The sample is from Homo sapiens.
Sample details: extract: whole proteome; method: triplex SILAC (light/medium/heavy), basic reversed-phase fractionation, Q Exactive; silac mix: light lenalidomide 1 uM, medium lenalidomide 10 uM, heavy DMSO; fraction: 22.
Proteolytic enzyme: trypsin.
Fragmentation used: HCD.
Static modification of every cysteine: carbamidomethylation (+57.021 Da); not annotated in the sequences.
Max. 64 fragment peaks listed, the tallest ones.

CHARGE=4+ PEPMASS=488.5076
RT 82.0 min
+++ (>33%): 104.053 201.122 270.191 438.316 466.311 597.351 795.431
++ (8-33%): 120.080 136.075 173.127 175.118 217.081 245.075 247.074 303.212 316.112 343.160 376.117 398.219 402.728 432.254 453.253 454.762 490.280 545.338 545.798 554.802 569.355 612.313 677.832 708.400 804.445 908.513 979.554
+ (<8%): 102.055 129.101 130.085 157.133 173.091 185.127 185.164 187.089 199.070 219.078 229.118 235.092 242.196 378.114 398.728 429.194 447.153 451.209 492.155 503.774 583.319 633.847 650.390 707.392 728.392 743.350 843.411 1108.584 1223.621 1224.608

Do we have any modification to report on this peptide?
No, nothing to report.

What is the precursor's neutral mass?
1950.001 Da, where the mass equals 4 times (m/z − 1.00728).

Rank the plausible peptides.
RLPVMMDEALSYLEKR
Posterior probability: 0.99

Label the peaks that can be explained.
102.055 is E immonium | 104.053 is M immonium | 136.075 is Y immonium | 157.133 is int(AL-CO) | 173.127 is int(LS-CO) | 175.118 is y1 | 185.127 is int(AL) | 201.122 is int(LS) | 217.081 is int(DE-CO) | 219.078 is int(MD-CO) | 242.196 is a2 | 245.075 is int(DE) | 247.074 is int(MD) | 270.191 is b2 | 303.212 is y2 | 316.112 is int(DEA) | 376.117 is int(MDE) | 378.114 is int(MMD) | 398.219 is y6++ | 429.194 is int(DEAL) | 432.254 is y3 | 438.316 is a4 | 447.153 is int(MDEA) | 454.762 is y7++ | 466.311 is b4 | 490.280 is y8++ | 545.338 is y4 | 545.798 is y9-H2O++ | 554.802 is y9++ | 569.355 is a5 | 597.351 is b5 | 612.313 is y10++ | 677.832 is y11++ | 708.400 is y5 | 728.392 is b6 | 743.350 is y12++ | 795.431 is y6 | 843.411 is b7 | 908.513 is y7 | 979.554 is y8 | 1108.584 is y9 | 1223.621 is y10

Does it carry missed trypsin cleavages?
2, on the C-terminal side of R1 and K15.

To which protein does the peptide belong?
Dolichyl-phosphate beta-glucosyltransferase (ALG5, Q9Y673), residues 79 to 94.

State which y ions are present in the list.
y1, y2, y3, y4, y5, y6, y7, y8, y9, y10, y11 and y12.

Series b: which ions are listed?
b2, b4, b5, b6 and b7.